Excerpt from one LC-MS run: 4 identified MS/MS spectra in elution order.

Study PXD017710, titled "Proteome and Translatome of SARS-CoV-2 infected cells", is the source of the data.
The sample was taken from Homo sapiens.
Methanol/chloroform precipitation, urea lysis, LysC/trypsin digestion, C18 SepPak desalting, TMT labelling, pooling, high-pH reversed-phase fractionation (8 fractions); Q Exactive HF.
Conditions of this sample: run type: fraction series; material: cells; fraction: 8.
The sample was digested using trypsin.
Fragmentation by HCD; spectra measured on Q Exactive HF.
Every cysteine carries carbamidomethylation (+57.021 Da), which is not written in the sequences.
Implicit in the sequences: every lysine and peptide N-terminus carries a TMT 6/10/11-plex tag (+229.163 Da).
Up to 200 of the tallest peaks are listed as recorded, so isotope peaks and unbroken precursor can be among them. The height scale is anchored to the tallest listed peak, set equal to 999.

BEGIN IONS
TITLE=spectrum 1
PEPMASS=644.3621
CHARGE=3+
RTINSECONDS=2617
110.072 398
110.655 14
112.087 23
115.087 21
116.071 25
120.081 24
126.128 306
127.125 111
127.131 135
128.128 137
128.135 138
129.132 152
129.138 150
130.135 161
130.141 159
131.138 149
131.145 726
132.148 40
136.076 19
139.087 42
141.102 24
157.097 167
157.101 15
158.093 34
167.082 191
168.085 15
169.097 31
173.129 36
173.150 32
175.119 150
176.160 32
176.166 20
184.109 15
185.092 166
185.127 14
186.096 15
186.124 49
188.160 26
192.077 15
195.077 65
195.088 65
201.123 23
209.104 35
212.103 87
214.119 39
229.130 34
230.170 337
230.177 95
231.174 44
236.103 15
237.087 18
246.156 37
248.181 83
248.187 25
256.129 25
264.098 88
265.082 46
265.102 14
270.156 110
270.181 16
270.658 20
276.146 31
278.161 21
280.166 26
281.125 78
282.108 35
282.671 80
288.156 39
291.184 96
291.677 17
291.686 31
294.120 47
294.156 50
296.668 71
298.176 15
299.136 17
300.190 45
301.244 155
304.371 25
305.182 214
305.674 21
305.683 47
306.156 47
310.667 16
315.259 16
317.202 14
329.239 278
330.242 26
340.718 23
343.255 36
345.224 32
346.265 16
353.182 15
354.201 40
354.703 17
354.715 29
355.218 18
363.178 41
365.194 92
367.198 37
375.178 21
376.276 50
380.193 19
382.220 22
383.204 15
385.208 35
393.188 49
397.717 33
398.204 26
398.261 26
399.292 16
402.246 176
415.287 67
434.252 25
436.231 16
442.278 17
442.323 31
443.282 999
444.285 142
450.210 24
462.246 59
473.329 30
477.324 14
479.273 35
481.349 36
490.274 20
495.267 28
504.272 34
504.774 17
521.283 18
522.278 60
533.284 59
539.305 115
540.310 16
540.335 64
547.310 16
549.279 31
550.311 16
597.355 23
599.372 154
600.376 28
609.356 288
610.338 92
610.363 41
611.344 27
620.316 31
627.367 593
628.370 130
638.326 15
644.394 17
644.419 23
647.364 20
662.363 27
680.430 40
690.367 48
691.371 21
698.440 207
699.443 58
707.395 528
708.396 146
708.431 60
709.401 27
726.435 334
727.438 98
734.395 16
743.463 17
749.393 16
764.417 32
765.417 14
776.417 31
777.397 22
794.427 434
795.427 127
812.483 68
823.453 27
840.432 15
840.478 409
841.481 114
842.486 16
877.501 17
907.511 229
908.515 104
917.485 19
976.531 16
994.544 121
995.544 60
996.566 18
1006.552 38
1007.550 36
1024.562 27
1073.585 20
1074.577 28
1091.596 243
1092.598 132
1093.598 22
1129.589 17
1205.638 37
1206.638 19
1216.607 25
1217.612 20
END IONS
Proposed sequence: VNPSVNPSISPAHGVAR (confident)
Peak annotations: immonium H at 110.07, immonium R-NH3 at 112.09, reporter at 126.13, reporter at 127.13, reporter at 127.13, reporter at 128.13, reporter at 128.14, reporter at 129.13, reporter at 129.14, reporter at 130.14, reporter at 130.14, reporter at 131.14, reporter at 131.15, reporter+i at 132.15, int. PA-CO at 141.10, int. GV at 157.10, y1-NH3 at 158.09, int. PS-H2O at 167.08, int. PS-H2O+i at 168.09, int. PA at 169.10, int. SI-CO at 173.13, y1 at 175.12, int. NP-CO at 184.11, int. PS at 185.09, int. PS+i at 186.10, int. VN-CO at 186.12, int. HG at 195.09, int. SI at 201.12, int. AH at 209.10, int. NP at 212.10, int. VN at 214.12, y2-NH3 at 229.13, whole tag at 230.17, whole tag+i at 231.17, y2 at 246.16, int. SPA at 256.13, y5²⁺ at 270.16, y5²⁺+i at 270.66, int. PSI-H2O at 280.17, int. NPS-H2O at 281.13, int. SIS at 288.16, int. HGV at 294.16, int. PSI at 298.18, int. NPS at 299.14, a1 at 301.24, y6²⁺ at 305.67, int. PAH at 306.16, b1 at 329.24, b1+i at 330.24, y3 at 345.22, y7²⁺ at 354.20, y7²⁺+i at 354.70, int. PAHG at 363.18, int. AHGV at 365.19, int. PSIS at 385.21, int. SPAH at 393.19, y8²⁺ at 397.72, int. NPSV at 398.20, y4 at 402.25, a2 at 415.29, b2 at 443.28, b2+i at 444.29, int. PAHGV at 462.25, y5-NH3 at 522.28, int. PAHGVA at 533.28, y5 at 539.31, y5+i at 540.31, b3 at 540.34, a4 at 599.37, a4+i at 600.38, b4-H2O at 609.36, y6 at 610.34, b4-H2O+i at 610.36, y6+i at 611.34, b4 at 627.37, b4+i at 628.37, y7-NH3 at 690.37, y7-NH3+i at 691.37, a5 at 698.44, a5+i at 699.44, y7 at 707.40, y7+i at 708.40, b5-H2O at 708.43, y7+2i at 709.40, b5 at 726.44, b5+i at 727.44, y8-H2O at 776.42, y8-NH3 at 777.40, y8 at 794.43, y8+i at 795.43, a6 at 812.48, b6-NH3 at 823.45, b6 at 840.48, b6+i at 841.48, b6+2i at 842.49, y9 at 907.51, y9+i at 908.52, y10-H2O at 976.53, y10 at 994.54, y10+i at 995.54, a8 at 996.57, b8-H2O at 1006.55, b8-H2O+i at 1007.55, b8 at 1024.56, y11-H2O at 1073.59, y11-NH3 at 1074.58, y11 at 1091.60, y11+i at 1092.60, y11+2i at 1093.60, y12 at 1205.64, y12+i at 1206.64

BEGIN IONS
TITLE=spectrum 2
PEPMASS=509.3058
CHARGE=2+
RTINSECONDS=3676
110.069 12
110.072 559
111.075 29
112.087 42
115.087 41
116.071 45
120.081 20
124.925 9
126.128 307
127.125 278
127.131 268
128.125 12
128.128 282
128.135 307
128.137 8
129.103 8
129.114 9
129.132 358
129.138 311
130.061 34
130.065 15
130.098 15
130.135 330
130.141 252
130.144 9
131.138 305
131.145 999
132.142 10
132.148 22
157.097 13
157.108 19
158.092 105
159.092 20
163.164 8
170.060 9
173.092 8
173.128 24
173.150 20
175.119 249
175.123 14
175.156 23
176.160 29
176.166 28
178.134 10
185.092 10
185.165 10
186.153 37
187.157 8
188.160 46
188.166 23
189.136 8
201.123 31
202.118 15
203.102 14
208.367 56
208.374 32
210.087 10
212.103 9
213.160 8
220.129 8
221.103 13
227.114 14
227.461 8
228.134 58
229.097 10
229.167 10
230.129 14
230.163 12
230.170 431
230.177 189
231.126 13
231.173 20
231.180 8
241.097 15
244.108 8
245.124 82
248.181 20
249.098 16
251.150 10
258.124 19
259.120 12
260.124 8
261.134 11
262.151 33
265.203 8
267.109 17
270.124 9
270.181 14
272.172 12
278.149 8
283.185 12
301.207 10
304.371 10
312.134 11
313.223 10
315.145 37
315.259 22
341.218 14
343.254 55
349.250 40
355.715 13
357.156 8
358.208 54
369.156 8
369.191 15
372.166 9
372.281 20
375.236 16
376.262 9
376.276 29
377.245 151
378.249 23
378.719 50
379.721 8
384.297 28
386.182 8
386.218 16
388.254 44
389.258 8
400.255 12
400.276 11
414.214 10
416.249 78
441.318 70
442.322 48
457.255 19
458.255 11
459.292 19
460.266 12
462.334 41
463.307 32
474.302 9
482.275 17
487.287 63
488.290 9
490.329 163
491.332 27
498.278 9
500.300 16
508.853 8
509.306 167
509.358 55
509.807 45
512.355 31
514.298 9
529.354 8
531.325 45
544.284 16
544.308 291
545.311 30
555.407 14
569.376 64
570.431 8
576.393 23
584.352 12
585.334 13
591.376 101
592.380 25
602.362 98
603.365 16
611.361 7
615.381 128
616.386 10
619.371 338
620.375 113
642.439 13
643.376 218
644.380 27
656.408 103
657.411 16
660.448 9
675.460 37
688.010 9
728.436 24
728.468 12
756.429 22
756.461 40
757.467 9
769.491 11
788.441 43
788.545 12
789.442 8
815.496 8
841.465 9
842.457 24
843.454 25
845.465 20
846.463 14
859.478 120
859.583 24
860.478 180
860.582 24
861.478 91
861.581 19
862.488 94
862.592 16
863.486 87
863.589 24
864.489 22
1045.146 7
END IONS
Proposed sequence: WAGVLSR (confident)
Peak annotations: immonium R-NH3 at 112.09, reporter at 126.13, reporter at 127.13, reporter at 127.13, reporter at 128.13, reporter at 128.13, reporter at 128.14, reporter at 128.14, immonium R at 129.11, reporter at 129.13, reporter at 129.14, reporter at 130.14, reporter at 130.14, reporter at 130.14, reporter at 131.14, reporter at 131.15, reporter+i at 132.14, reporter+i at 132.15, y1-H2O at 157.11, y1-NH3 at 158.09, immonium W at 159.09, y1 at 175.12, int. AGV at 228.13, whole tag at 230.17, whole tag+i at 231.17, y2-NH3 at 245.12, y2 at 262.15, int. GVL at 270.18, int. AGVL at 341.22, y3-NH3 at 358.21, y3 at 375.24, a1 at 388.25, a1+i at 389.26, b1 at 416.25, a2 at 459.29, y4 at 474.30, b2 at 487.29, b2+i at 488.29, prec-H2O²⁺ at 500.30, prec²⁺ at 509.31, prec²⁺+i at 509.81, y5-NH3 at 514.30, y5 at 531.33, b3 at 544.31, b3+i at 545.31, y6-H2O at 584.35, y6-NH3 at 585.33, y6 at 602.36, y6+i at 603.37, a4 at 615.38, a4+i at 616.39, b4 at 643.38, b4+i at 644.38, a5 at 728.47, b5 at 756.46, b5+i at 757.47

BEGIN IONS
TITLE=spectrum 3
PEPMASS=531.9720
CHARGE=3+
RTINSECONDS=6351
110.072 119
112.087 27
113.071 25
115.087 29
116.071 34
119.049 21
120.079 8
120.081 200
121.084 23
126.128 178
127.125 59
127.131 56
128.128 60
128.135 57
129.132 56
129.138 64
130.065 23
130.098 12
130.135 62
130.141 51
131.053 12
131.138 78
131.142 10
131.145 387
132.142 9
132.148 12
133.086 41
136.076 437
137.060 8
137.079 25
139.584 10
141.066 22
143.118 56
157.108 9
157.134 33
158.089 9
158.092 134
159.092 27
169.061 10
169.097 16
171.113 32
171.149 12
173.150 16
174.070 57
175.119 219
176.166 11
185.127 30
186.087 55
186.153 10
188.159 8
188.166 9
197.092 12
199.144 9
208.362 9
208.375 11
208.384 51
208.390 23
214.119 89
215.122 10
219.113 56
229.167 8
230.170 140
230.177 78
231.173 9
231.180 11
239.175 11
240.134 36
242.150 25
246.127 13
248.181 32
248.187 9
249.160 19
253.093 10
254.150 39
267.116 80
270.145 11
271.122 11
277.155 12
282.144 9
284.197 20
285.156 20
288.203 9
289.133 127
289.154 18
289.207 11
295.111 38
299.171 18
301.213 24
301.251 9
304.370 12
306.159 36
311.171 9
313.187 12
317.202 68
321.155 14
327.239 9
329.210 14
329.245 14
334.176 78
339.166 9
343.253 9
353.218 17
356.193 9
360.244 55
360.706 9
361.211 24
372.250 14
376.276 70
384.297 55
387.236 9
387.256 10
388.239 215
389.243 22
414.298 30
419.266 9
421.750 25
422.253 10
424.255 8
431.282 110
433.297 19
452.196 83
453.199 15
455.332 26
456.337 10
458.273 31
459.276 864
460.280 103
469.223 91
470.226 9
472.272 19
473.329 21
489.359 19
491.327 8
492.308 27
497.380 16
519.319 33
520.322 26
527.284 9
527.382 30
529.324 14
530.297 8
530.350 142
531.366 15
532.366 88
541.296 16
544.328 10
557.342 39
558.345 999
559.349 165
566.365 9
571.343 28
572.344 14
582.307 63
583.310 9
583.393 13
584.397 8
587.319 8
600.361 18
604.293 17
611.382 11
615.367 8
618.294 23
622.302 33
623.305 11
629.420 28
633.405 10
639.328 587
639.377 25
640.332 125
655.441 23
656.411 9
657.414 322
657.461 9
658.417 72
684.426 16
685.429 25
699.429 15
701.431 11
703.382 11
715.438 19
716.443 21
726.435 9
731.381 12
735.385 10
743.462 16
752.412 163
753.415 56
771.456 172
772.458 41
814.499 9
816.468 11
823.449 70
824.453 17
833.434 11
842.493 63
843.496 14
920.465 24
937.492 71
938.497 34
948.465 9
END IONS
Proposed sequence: SAAVVNAIGLYMR (confident)
Peak annotations: immonium R-NH3 at 112.09, reporter at 126.13, reporter at 127.13, reporter at 127.13, reporter at 128.13, reporter at 128.14, reporter at 129.13, reporter at 129.14, reporter at 130.14, reporter at 130.14, reporter at 131.14, reporter at 131.14, reporter at 131.15, reporter+i at 132.14, reporter+i at 132.15, immonium Y at 136.08, immonium Y+i at 137.08, int. AV-CO at 143.12, y1-H2O at 157.11, int. AI-CO at 157.13, y1-NH3 at 158.09, int. AV at 171.11, int. VV-CO at 171.15, y1 at 175.12, int. AI at 185.13, int. NA at 186.09, int. VV at 199.14, int. VN at 214.12, int. VN+i at 215.12, whole tag at 230.17, whole tag+i at 231.17, int. AAV at 242.15, int. LY-CO at 249.16, int. YM-CO at 267.12, int. LY at 277.16, int. IGL at 284.20, int. VNA at 285.16, y2-NH3 at 289.13, a1 at 289.21, int. YM at 295.11, int. NAI at 299.17, y2 at 306.16, int. VVN at 313.19, b1 at 317.20, int. GLY at 334.18, int. NAIG at 356.19, a2 at 360.24, b2 at 388.24, b2+i at 389.24, a3 at 431.28, y3-NH3 at 452.20, y3-NH3+i at 453.20, b3 at 459.28, b3+i at 460.28, y3 at 469.22, y3+i at 470.23, a4 at 530.35, b4 at 558.35, b4+i at 559.35, y4 at 582.31, y4+i at 583.31, y5-NH3 at 622.30, y5-NH3+i at 623.31, a5 at 629.42, y5 at 639.33, y5+i at 640.33, b5 at 657.41, b5+i at 658.42, y6-NH3 at 735.39, a6 at 743.46, y6 at 752.41, y6+i at 753.42, b6 at 771.46, b6+i at 772.46, a7 at 814.50, y7 at 823.45, y7+i at 824.45, b7 at 842.49, b7+i at 843.50, y8-NH3 at 920.47, y8 at 937.49, y8+i at 938.50

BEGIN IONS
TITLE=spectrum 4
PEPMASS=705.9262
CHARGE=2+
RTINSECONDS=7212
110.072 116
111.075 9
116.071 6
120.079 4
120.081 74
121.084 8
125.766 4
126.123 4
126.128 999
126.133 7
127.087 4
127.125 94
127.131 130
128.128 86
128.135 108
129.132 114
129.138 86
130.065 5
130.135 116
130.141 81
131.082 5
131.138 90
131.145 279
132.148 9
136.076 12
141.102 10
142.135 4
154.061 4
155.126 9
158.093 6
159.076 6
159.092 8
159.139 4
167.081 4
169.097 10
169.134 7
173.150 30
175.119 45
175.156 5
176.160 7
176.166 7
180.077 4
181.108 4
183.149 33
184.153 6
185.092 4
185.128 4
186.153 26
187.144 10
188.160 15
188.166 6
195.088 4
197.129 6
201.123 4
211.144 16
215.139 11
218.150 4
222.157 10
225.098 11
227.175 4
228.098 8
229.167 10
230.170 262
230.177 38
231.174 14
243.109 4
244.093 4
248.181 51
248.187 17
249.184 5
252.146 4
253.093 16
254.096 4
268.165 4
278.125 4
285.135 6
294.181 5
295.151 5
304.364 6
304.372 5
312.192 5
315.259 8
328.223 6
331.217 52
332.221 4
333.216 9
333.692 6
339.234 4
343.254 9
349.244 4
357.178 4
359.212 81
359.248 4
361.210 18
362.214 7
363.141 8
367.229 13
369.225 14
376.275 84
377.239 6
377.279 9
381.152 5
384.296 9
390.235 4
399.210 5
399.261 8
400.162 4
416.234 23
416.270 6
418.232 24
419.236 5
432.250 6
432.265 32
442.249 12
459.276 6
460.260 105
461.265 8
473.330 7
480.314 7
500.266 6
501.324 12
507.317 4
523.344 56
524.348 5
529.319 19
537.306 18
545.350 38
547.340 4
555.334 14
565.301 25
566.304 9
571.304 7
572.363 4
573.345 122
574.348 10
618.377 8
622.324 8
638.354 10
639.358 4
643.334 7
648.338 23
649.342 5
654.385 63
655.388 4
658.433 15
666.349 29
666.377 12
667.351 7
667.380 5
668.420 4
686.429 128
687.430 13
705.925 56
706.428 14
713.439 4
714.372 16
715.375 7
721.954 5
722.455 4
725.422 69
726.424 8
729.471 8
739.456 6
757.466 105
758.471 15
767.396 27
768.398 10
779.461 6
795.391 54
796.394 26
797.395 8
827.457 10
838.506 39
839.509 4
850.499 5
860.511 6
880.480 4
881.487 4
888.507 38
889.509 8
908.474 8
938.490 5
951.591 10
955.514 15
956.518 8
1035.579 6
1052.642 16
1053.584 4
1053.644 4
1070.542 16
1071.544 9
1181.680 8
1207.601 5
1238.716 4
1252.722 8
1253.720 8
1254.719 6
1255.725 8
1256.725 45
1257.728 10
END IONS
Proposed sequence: ETLLAMFK (confident)
Peak annotations: immonium F at 120.08, immonium F+i at 121.08, reporter at 126.12, reporter at 126.13, reporter at 126.13, reporter at 127.13, reporter at 127.13, reporter at 128.13, reporter at 128.14, reporter at 129.13, reporter at 129.14, reporter at 130.14, reporter at 130.14, reporter at 131.14, reporter at 131.15, reporter+i at 132.15, int. LA at 185.13, int. TL-CO at 187.14, int. TL-H2O at 197.13, int. TL at 215.14, int. LL at 227.18, whole tag at 230.17, whole tag+i at 231.17, int. TLL at 328.22, a1 at 331.22, a1+i at 332.22, b1 at 359.21, y1-NH3 at 359.25, y1 at 376.28, y1+i at 377.28, int. TLLA at 399.26, a2 at 432.27, b2-H2O at 442.25, b2 at 460.26, b2+i at 461.27, y2 at 523.34, y2+i at 524.35, a3 at 545.35, b3-H2O at 555.33, b3 at 573.35, b3+i at 574.35, y3 at 654.39, y3+i at 655.39, a4 at 658.43, b4-H2O at 668.42, b4 at 686.43, b4+i at 687.43, prec²⁺ at 705.93, prec²⁺+i at 706.43, y4 at 725.42, y4+i at 726.42, a5 at 729.47, b5-H2O at 739.46, b5 at 757.47, b5+i at 758.47, y5 at 838.51, y5+i at 839.51, a6 at 860.51, b6 at 888.51, b6+i at 889.51, y6 at 951.59, b7 at 1035.58, y7 at 1052.64, y7+i at 1053.64